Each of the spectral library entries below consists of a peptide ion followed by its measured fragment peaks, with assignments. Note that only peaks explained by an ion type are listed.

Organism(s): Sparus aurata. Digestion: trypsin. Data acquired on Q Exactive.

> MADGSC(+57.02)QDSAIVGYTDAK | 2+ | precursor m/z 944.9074
130.086 [638] "y1-NH3", 133.042 [827] "immonium C(cam)", 136.075 [505] "immonium Y", 147.112 [1038] "y1", 175.089 [1793] "a2", 187.070 [258] "AD internal", 193.096 [279] "GY-CO internal", 200.138 [333] "y2-H2O", 203.084 [1239] "b2", 217.081 [305] "TD internal",
218.149 [3117] "y2", 221.091 [285] "GY internal", 242.075 [451] "DGS-H2O internal", 244.091 [532] "QD internal", 248.068 [240] "SC(+57.02) internal", 260.087 [667] "DGS internal", 287.079 [388] "GSC(+57.02)-H2O internal", 289.095 [820] "C(+57.02)Q internal", 305.090 [246] "GSC(+57.02) internal", 313.113 [409] "QDS-H2O internal",
318.110 [1095] "b3", 331.123 [380] "QDS internal", 333.175 [1566] "y3", 375.132 [462] "b4", 376.126 [241] "SC(+57.02)Q internal", 387.185 [263] "DSAI internal", 404.121 [793] "C(+57.02)QD internal", 416.213 [319] "y4-H2O", 434.222 [4117] "y4", 437.167 [261] "GYTD internal",
444.153 [701] "b5-H2O", 462.163 [476] "b5", 491.154 [538] "SC(+57.02)QD internal", 597.285 [1750] "y5", 636.296 [540] "y6-H2O", 654.305 [9999] "y6", 705.815 [253] "y13-NH3++", 735.366 [291] "y7-H2O", 750.249 [282] "b7", 753.374 [6758] "y7",
865.276 [552] "b8", 866.457 [2776] "y8", 937.495 [1933] "y9", 1005.335 [404] "b10-H2O", 1023.342 [666] "b10", 1024.526 [2697] "y10", 1136.426 [399] "b11", 1139.551 [3376] "y11", 1250.585 [1058] "y12-NH3", 1267.609 [1382] "y12",
1410.604 [258] "y13-NH3", 1427.639 [1465] "y13", 1514.681 [743] "y14", 1571.682 [706] "y15", 1686.724 [343] "y16", 1687.721 [502] "y16 13C"
ID confidence: 99%